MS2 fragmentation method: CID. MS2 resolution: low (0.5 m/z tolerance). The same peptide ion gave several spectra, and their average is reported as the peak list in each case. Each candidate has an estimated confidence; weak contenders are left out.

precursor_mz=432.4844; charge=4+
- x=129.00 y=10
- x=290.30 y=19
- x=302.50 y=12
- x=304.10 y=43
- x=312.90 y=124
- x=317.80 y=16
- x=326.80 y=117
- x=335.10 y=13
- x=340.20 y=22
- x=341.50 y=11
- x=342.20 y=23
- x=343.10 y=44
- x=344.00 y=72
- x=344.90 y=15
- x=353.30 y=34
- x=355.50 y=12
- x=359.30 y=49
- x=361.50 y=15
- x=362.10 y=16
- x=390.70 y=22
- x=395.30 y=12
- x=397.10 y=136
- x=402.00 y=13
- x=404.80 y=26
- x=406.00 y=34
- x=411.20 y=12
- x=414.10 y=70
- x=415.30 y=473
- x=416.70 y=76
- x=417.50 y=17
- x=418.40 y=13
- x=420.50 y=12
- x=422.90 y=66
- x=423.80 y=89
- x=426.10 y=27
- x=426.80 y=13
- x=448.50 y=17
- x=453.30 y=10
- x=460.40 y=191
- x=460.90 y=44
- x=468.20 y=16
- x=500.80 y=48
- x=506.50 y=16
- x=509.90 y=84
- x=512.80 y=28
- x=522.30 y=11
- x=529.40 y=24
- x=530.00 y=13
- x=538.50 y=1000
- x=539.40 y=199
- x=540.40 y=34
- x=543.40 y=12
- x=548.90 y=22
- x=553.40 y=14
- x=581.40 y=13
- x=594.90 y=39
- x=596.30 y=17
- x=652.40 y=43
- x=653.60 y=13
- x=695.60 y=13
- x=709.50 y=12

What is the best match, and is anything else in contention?
1. VKPDVIGVSGM[Oxidation]SVSAHK - 99%

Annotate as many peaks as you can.
326.80 b(6)++; 397.10 y(12)+++; 404.80 b(8)++; 416.70 y(8)++; 460.40 y(9)++; 509.90 y(10)++; 538.50 y(11)++; 594.90 y(12)++; 652.40 b(6); 653.60 b(6) isotope

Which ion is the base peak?
Ion: y(11)++. m/z: 538.50. Corresponds to the last 11 residues (GVSGMSVSAHK), charge 2+.